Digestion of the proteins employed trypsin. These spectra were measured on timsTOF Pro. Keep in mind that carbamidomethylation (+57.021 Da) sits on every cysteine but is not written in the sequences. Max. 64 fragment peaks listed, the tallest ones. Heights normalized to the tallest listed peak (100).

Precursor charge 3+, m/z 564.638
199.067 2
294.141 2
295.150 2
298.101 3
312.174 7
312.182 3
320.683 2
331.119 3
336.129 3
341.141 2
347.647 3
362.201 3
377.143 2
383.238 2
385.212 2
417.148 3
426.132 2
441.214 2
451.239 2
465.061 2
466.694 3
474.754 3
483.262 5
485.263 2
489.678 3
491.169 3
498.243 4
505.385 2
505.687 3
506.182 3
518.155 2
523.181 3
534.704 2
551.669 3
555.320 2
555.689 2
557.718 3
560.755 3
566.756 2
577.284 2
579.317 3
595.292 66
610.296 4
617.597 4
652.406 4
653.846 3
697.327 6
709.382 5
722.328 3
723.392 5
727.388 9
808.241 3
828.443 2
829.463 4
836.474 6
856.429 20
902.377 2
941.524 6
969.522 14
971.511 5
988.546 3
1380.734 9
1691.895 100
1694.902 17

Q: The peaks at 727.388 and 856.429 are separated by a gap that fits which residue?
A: They sit 129.041 apart, and that matches glutamate (E) (residue mass 129.043).

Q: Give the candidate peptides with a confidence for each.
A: MRVGVPSEIKPGEHR
Confidence: near certain, 99%

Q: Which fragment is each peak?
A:
mz,ion
295.150,y2-17
312.174,b6-17(2+)
312.182,y2
320.683,b6(2+)
362.201,y6(2+)
441.214,y3
474.754,y8-17(2+)
483.262,y8(2+)
485.263,b9(2+)
498.243,y4
577.284,y5-18
595.292,y5
709.382,b7-18
723.392,y6
727.388,b7
828.443,a8
836.474,y7
856.429,b8
941.524,a9
969.522,b9
1380.734,b13
1691.895,precursor

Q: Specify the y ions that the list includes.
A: y2, y3, y4, y5, y6, y7 and y8.

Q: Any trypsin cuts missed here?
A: Yes, 1: after R2.